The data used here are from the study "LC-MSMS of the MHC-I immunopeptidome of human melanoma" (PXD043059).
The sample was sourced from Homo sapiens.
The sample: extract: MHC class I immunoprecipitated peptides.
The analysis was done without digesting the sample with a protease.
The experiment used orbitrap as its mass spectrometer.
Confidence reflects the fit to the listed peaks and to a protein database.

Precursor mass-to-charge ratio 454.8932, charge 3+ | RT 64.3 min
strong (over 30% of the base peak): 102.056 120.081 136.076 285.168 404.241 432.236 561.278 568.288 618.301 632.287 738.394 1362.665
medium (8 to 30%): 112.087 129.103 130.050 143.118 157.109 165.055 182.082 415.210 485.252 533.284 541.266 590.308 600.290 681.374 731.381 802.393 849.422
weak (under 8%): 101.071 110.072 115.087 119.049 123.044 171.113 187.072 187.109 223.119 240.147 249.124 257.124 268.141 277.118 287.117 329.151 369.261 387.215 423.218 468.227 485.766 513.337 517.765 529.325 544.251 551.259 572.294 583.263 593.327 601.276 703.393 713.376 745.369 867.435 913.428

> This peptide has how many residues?
It has 10 residues.

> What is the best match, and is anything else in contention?
RQFEGLM(ox)RFY
ID confidence: 99%
Other contenders: none

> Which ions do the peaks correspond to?
y1+ at 182.082; y2+ at 329.151; y3+ at 485.252; y4+ at 632.287; y5+ at 745.369; y6+ at 802.393; b2+ at 285.168; b3+ at 432.236; b4+ at 561.278; b5+ at 618.301; b6+ at 731.381; b8++ at 517.765; y3-NH3+ at 468.227; y4-CH4SO+ at 568.288; y5-CH4SO+ at 681.374; y6-CH4SO+ at 738.394; y7-CH4SO+ at 867.435; y7-H2O+ at 913.428; b2-NH3+ at 268.141; b3-NH3+ at 415.210; b4-NH3+ at 544.251; b5-H2O+ at 600.290; b5-NH3+ at 601.276; b6-H2O+ at 713.376; a3+ at 404.241; a4+ at 533.284; a5+ at 590.308; a6+ at 703.393; prec+ at 1362.665; int GL-CO at 143.118; int GL at 171.113; int EG at 187.072; int FE-CO at 249.124; int FE at 277.118; Imm-Q at 101.071; Imm-E at 102.056; Imm-R-NH3 at 112.087; Imm-F at 120.081; Imm-Y at 136.076

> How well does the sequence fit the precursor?
Compared with the calculated m/z (454.8923), the error amounts to +2.0 ppm.

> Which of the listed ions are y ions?
y1, y2, y3, y4, y5 and y6.

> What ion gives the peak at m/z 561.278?
m/z 561.278 is identified as b4+, representing the first 4 residues (RQFE), charge 1+.

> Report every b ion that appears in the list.
b2, b3, b4, b5, b6 and b8.